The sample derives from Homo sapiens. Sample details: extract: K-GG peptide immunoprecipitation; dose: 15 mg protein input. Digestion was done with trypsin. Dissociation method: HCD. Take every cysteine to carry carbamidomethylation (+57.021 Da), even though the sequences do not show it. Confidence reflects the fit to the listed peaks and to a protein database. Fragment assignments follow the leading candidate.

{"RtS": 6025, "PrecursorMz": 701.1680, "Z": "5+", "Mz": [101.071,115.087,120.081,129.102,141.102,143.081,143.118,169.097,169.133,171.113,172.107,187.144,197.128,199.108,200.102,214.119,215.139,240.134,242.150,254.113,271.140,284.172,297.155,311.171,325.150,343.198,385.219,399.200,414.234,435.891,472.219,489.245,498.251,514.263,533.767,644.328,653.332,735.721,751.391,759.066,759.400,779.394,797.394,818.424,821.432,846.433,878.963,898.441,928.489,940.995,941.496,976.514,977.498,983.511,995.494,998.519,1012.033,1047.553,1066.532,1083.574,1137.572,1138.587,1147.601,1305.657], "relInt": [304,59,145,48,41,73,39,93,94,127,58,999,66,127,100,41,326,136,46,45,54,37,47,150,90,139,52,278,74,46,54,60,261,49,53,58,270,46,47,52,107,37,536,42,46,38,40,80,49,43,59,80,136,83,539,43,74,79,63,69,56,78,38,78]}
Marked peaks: 284.172 -> y2+ | 385.219 -> y3+ | 514.263 -> y4+ | 797.394 -> y6+ | 399.200 -> y6++ | 898.441 -> y7+ | 995.494 -> y8+ | 498.251 -> y8++ | 1066.532 -> y9+ | 533.767 -> y9++ | 1137.572 -> y10+ | 1305.657 -> y12+ | 653.332 -> y12++ | 435.891 -> y12+++ | 751.391 -> y14++ | 215.139 -> b2+ | 343.198 -> b3+ | 414.234 -> b4+ | 1147.601 -> b20++ | 129.102 -> y1-H2O+ | 489.245 -> y8-H2O++ | 644.328 -> y12-H2O++ | 928.489 -> y17-H2O++ | 197.128 -> b2-H2O+ | 187.144 -> a2+ | 115.087 -> internal AA-CO | 141.102 -> internal PA-CO | 143.081 -> internal AA | 169.097 -> internal PA | 171.113 -> internal PT-CO | 172.107 -> internal QA-CO | 199.108 -> internal PT | 200.102 -> internal QA | 214.119 -> internal AAA | 240.134 -> internal PAA | 242.150 -> internal LQ | 271.140 -> internal QAA | 311.171 -> internal PAAA | 101.071 -> immonium Q | 120.081 -> immonium F
Call: TLQAAAFLDFLWHNMKLPVPAAAPTPWETHK
P(correct): 90%
Competing matches: none
Formula: C166H245N41O41S
Calculated mass: 3500.8067 Da
Precursor error: -0.9 ppm
Backbone bonds with an ion: 14 of 30
Protein: Transducin beta-like protein 3 (TBL3, Q12788)
Position in protein: 774-804
Precursor neutral mass: 3500.804 Da